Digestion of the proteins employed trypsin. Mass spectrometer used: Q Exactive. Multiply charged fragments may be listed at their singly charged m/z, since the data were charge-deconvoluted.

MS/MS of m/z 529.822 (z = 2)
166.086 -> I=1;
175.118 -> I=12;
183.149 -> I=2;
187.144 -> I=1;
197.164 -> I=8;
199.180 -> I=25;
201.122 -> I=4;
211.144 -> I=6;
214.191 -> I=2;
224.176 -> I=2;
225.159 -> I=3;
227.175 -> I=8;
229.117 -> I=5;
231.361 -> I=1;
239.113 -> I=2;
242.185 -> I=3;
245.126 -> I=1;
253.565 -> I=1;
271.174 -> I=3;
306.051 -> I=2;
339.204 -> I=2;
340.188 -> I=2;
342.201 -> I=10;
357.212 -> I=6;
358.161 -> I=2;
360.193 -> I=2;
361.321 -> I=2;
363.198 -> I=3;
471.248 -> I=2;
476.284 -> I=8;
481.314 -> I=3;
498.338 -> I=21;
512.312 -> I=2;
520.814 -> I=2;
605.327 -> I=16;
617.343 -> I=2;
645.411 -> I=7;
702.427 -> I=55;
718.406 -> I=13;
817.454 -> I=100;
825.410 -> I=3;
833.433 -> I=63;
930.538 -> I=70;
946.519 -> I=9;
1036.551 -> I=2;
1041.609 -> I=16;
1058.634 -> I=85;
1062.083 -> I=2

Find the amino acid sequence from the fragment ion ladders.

The precursor is at m/z 529.822, its charge is 2+, and its neutral mass is 1057.629 Da.

y series | from C-terminus | start H2O + H+ (19.018):
y1 175.118: +156.100 = R
y? 498.338: +323.220 = a gap, not read here
y? 645.411: +147.073 = F
y? 702.427: +57.016 = G
y? 817.454: +115.027 = D
y? 930.538: +113.084 = L/I
MH+ - last y ion: 128.10 = K

Beginning at a proton (1.007), read the b ions from the N-terminus:
b2 242.185: +241.178 = a gap that could be K + L/I
b3 357.212: +115.027 = D

That gives KLDGF(323.220 Da)R; these steps do not settle the rest. I and L are not distinguished.

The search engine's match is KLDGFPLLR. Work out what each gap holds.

- PLL: calculated 323.221, observed 323.220
The peptide's calculated mass is 1057.628 Da.

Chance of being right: 99%
Fragment ions:
817.45 → y7
1058.63 → prec
930.54 → y8
702.43 → y6
199.18 → int. LL-CO
498.34 → y4
175.12 → y1
227.18 → int. LL
645.41 → y5
357.21 → b3
211.14 → int. PL
229.12 → int. LD
201.12 → int. LD-CO
481.31 → y4-NH3
271.17 → y2-NH3
242.19 → b2
225.16 → b2-NH3
520.81 → prec-H2O 2+
183.15 → int. PL-CO
340.19 → b3-NH3
339.20 → b3-H2O
224.18 → b2-H2O
214.19 → a2
245.13 → int. FP